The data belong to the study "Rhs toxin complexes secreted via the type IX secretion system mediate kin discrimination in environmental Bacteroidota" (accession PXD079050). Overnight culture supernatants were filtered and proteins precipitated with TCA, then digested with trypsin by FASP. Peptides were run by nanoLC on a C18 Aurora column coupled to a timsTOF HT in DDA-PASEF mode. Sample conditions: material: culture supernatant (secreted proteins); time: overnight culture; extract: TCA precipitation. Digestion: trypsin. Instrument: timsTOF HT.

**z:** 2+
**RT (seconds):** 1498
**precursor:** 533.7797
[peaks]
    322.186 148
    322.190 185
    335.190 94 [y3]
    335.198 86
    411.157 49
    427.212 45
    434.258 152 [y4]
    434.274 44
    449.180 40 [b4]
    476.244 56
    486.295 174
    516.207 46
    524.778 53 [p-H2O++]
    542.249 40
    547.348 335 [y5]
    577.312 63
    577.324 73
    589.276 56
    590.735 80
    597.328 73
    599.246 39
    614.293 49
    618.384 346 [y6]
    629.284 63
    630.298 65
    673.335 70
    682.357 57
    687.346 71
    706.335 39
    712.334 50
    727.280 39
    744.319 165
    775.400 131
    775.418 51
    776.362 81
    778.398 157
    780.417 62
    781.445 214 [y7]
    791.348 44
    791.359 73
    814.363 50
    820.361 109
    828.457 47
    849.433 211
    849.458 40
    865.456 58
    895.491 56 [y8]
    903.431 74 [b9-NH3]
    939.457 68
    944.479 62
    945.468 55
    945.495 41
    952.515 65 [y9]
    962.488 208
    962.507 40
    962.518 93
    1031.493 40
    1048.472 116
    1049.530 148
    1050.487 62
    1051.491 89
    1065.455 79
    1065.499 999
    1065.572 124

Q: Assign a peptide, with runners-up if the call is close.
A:
1. NGNYALVSTK [firm]

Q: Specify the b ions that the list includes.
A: b4.

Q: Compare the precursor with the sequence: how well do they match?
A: Referenced to the computed m/z of 533.7800, the error is -0.6 ppm.

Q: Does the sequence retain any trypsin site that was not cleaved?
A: Zero.

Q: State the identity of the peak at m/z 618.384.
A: At m/z 618.384: y6, corresponding to the last 6 residues (ALVSTK), charge 1+.